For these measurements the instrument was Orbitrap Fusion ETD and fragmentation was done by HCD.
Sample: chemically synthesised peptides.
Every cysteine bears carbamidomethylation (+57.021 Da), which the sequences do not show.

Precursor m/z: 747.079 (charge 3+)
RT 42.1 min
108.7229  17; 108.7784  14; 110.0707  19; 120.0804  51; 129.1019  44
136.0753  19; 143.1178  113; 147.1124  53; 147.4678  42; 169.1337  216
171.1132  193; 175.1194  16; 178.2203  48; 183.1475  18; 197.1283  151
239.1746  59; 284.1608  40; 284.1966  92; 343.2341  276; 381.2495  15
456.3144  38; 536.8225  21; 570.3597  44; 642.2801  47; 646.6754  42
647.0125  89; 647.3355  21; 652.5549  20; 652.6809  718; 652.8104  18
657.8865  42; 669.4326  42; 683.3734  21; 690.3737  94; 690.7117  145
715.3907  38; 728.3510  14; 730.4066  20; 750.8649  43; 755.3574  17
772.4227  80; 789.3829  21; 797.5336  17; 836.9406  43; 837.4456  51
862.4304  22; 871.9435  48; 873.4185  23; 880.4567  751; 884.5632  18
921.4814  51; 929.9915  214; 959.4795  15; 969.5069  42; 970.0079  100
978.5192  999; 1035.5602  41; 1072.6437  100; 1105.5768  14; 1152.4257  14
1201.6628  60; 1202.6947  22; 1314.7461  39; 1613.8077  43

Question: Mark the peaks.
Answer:
  978.5192 y18^2
  880.4567 y16^2
  652.6809 y18^3
  343.2341 y3
  169.1337 internal PV-CO
  929.9915 y17^2
  171.1132 b2
  197.1283 internal PV
  690.7117 y19^3 13C
  143.1178 a2
  1072.6437 y10
  970.0079 y18-NH3^2
  690.3737 y19^3
  284.1966 b3
  772.4227 y14^2
  1201.6628 y11
  147.1124 y1
  921.4814 y17-NH3^2
  837.4456 y15^2 13C
  871.9435 y16-NH3^2
  642.2801 internal PVSEND
  570.3597 y5
  129.1019 y1-H2O
  836.9406 y15^2
  969.5069 y18-H2O^2
  657.8865 y12^2
  669.4326 y6
  284.1608 internal PVS
  1314.7461 y12
  715.3907 y13^2
  456.3144 y4
  536.8225 y10^2
  884.5632 y8
  797.5336 y7
  381.2495 b4

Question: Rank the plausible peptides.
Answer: GLLPVSENDLESTSKVNIPVK
Estimated probability: 99%
Close rivals: none in contention